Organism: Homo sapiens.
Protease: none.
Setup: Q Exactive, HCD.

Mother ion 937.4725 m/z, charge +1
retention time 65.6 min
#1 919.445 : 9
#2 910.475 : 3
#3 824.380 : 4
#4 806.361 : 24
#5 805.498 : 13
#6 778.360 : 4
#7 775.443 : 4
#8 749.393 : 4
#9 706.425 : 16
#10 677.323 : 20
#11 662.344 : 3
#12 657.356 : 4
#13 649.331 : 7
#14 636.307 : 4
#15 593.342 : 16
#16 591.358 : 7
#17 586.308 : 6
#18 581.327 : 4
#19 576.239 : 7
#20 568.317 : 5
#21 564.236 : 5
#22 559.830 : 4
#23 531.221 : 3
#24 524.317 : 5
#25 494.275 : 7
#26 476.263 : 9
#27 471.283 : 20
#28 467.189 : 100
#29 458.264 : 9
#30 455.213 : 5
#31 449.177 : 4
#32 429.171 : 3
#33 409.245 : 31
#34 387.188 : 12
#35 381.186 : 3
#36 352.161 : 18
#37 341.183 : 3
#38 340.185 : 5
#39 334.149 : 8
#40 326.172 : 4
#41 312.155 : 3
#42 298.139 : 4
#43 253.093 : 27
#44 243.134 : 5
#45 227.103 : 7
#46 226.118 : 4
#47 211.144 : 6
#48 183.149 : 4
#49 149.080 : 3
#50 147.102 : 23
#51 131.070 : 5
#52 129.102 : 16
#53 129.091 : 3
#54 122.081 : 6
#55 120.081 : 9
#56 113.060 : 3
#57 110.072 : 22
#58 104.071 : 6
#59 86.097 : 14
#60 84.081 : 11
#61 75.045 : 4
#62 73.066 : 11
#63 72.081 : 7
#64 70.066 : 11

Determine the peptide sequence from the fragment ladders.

For precursor m/z 937.4725 and charge 1+: neutral mass 936.465 Da.

b series, reading in from the N-terminus, initial value a proton (1.007):
b2 253.093: +252.086 = perhaps D + H (order unknown)
b3 352.161: +99.068 = V
b4 467.189: +115.028 = D
b5 564.236: +97.047 = P
b6 677.323: +113.087 = L/I
b7 806.361: +129.038 = E
From the last b ion to the whole peptide (MH+, less water): 113.10 = L/I

Putting the steps together: <252.086>VDPLEL. This is not a full sequence. Any L could be I.

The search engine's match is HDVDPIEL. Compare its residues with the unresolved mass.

The gap of 252.086 is HD, calculated 252.086.
Whole peptide: calculated 936.455 Da, measured 936.465.

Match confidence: good
Interpreted peaks: y4 471.283; y5 586.308; b2 253.093; b3 352.161; b4 467.189; b5 564.236; b6 677.323; b7 806.361; y2-H2O 243.134; b4-H2O 449.177; a6 649.331; precursor-H2O 919.445; internal PI-CO 183.149; internal PI 211.144; internal VDP 312.155; internal DPI 326.172; internal PIE 340.185; internal DPIE 455.213; Imm-P 70.066; Imm-V 72.081; Imm-L/I 86.097; Imm-H 110.072